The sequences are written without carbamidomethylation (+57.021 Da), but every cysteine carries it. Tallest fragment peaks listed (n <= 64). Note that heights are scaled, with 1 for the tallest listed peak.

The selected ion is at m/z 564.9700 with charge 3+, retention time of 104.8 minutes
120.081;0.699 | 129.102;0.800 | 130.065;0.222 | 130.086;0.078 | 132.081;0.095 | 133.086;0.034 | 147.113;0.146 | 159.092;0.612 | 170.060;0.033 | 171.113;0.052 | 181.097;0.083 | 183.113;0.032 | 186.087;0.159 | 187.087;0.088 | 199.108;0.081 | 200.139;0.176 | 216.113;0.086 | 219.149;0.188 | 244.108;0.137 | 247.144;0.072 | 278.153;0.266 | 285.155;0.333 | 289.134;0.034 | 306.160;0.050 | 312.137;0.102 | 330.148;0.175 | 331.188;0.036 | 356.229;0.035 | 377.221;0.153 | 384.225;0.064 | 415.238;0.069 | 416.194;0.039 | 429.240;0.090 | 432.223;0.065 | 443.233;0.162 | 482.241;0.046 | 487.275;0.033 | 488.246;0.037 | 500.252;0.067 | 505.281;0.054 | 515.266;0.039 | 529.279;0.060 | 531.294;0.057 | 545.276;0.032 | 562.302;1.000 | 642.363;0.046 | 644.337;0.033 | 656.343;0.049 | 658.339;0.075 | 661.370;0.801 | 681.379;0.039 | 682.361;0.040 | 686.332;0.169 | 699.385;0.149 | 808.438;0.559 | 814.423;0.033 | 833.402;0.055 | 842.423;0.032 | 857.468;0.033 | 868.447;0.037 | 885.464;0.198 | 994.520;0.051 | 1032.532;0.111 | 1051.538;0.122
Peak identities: immonium F at 120.081, y1-H2O at 129.102, y1-NH3 at 130.086, y1 at 147.113, immonium W at 159.092, int LG at 171.113, int PT-H2O at 181.097, b2-NH3 at 183.113, int GQ at 186.087, int PT at 199.108, b2 at 200.139, int GW-CO at 216.113, int FV-CO at 219.149, int GW at 244.108, int FV at 247.144, y2 at 278.153, int VGQ at 285.155, int PTM-H2O at 312.137, int PTM at 330.148, y6++ at 331.188, y3 at 377.221, int VGQV at 384.225, int GQVM at 416.194, int FVGQ at 432.223, b8++ at 443.233, int PTMLG at 500.252, y4 at 505.281, b5 at 529.279, y5-NH3 at 545.276, y5 at 562.302, b6 at 642.363, y6-NH3 at 644.337, y6 at 661.370, b7-H2O at 681.379, b7-NH3 at 682.361, int PTMLGW at 686.332, b7 at 699.385, y7 at 808.438, a8 at 857.468, b8 at 885.464, y8 at 994.520, b9 at 1032.532, y9 at 1051.538
Best hit: AKPTMLGWFVGQVMK (0.99)
Modified residues: none
Share of listed intensity explained: 87%
Bond coverage: 11 of 14
Order taken from the database: A1-K2, P3-M5

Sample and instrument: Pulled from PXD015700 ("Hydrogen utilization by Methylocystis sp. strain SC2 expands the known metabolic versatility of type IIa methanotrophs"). This sample is of Methylocystis hydrogenophila origin. Sample conditions: strain: SC2; material: cells. The digesting enzyme was trypsin. Spectra from Q Exactive.